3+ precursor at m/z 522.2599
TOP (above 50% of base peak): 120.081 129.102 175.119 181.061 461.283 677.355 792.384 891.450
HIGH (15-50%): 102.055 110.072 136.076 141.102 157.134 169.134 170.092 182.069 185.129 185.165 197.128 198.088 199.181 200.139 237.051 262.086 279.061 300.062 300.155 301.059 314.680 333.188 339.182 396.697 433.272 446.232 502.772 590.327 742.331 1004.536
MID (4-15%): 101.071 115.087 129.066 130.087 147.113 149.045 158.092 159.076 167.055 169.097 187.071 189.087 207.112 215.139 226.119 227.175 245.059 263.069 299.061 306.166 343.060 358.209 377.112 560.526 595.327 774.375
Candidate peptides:
  NM(+15.99)DAIIVDSEKTGR | 0.99
Formula: C63H109N19O25S | Calculated monoisotopic mass: 1563.7563 Da | Precursor error: +1.0 ppm | Bond coverage: 10 of 13 | Source protein: Structural maintenance of chromosomes protein 1A (SMC1A, Q14683) | Location: 541-554 | Organism: Homo sapiens
Annotated peaks: y1 175.119; y3 333.188; y4 461.283; y5 590.327; y6 677.355; y6++ 339.182; y7 792.384; y7++ 396.697; y8 891.450; y8++ 446.232; y9 1004.536; y9++ 502.772; b2 262.086; b3 377.112; y1-NH3 158.092; y7-H2O 774.375; b2-CH4SO 198.088; b2-NH3 245.059; internal-DAI 300.155; Imm-E 102.055

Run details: Source species: Homo sapiens. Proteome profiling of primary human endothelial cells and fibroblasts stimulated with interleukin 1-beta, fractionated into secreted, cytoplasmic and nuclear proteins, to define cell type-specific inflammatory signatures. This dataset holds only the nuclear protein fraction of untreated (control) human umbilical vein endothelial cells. Recorded for this sample: strain: primary human umbilical vein endothelial cells (HUVEC); material: cells; extract: nuclear protein fraction; treatment: untreated control; method: Q Exactive, data-dependent label-free. Protease used: trypsin. The fragmentation method was HCD.